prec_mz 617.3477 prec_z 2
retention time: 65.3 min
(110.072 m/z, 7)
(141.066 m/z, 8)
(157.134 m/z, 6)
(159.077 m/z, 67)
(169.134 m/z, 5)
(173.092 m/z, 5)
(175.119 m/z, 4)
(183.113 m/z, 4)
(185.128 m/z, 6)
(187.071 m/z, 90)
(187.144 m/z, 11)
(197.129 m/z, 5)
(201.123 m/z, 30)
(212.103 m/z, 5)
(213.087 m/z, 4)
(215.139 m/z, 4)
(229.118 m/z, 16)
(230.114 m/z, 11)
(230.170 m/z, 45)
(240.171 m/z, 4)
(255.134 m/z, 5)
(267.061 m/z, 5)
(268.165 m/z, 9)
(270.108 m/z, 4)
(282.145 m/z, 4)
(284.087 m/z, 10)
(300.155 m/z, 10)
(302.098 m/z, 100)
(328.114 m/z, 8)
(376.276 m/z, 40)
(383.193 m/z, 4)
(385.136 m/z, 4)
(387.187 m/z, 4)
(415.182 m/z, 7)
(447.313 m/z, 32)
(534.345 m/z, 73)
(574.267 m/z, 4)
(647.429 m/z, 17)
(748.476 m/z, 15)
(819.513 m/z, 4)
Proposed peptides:
  DADLATISAK[TMT6plex] | high, 99%
PTMs: a TMT 6/10/11-plex tag on K10
Precursor mass error: -0.5 ppm
Order taken from the database: D1-A2
Peak assignments: 157.134 = internal LA-28; 159.077 = a2; 173.092 = internal AT; 183.113 = internal IS-18; 185.128 = internal LA; 187.071 = b2; 187.144 = internal TI-28; 197.129 = internal TI-18; 201.123 = internal IS; 215.139 = internal TI; 229.118 = internal DL; 230.170 = tag ion; 284.087 = b3-18; 300.155 = internal ADL; 302.098 = b3; 376.276 = y1; 387.187 = a4; 415.182 = b4; 447.313 = y2; 534.345 = y3; 647.429 = y4; 748.476 = y5; 819.513 = y6

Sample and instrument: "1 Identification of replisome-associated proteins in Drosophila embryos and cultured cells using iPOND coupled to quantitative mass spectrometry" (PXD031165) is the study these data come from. Derived from Drosophila melanogaster. Recorded for this sample: material: whole embryos; time: 3-5 h after egg laying (post-MZT); extract: iPOND streptavidin pull-down of EdU-labelled nascent chromatin; multiplexed conditions: EdU pulse and thymidine chase replicates. Digestion protease: trypsin. Tandem mass spectra were obtained by HCD.